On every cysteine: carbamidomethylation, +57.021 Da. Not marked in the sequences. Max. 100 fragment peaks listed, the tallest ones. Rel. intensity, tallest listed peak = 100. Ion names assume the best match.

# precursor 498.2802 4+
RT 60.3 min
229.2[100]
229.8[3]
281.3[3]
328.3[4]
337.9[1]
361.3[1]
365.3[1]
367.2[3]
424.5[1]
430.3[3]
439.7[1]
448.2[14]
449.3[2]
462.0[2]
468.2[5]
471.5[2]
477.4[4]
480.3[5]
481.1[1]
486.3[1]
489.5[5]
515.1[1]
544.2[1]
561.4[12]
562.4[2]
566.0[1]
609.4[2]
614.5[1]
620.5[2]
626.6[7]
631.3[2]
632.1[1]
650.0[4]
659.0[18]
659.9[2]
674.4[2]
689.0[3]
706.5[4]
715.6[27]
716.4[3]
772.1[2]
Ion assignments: 448.2 is y4, 561.4 is y5 +I, 281.3 is y5^2+, 689.0 is y13^2+, 659.0 is b13^2+, 715.6 is b14^2+ +I, 430.3 is y4-H2O, 650.0 is b13-H2O^2+, 706.5 is b14-H2O^2+, 449.3 is y4 isotope, 562.4 is y5 isotope
Candidates, best first:
1. IGRVGMDGTN[+0.9840]KSVIISTKL (0.90)
Modifications: deamidation on N10 | Molecular formula: C85H152N24O28S | Theoretical neutral mass: 1989.0929 Da | Matched intensity: 36% | Cleavages seen: 4 of 18 | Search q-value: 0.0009 | Taxon: Homo sapiens

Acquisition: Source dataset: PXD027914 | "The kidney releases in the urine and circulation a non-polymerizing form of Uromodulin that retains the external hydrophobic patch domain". The sample is from Homo sapiens. The study asks whether a non-polymerizing form of uromodulin that keeps the external hydrophobic patch (THP+EHP) exists in urine and serum. Uromodulin was immunoprecipitated from human urine (after removing polymerizing THP) or from serum and digested with trypsin or chymotrypsin to map its C terminus by LC-MS/MS with different fragmentation modes. The sample: method: Orbitrap Fusion Lumos, chymotrypsin digest, CID. Digest: chymotrypsin. Fragmentation was carried out by CID. Low-resolution MS/MS; allow 0.5 m/z on fragment masses.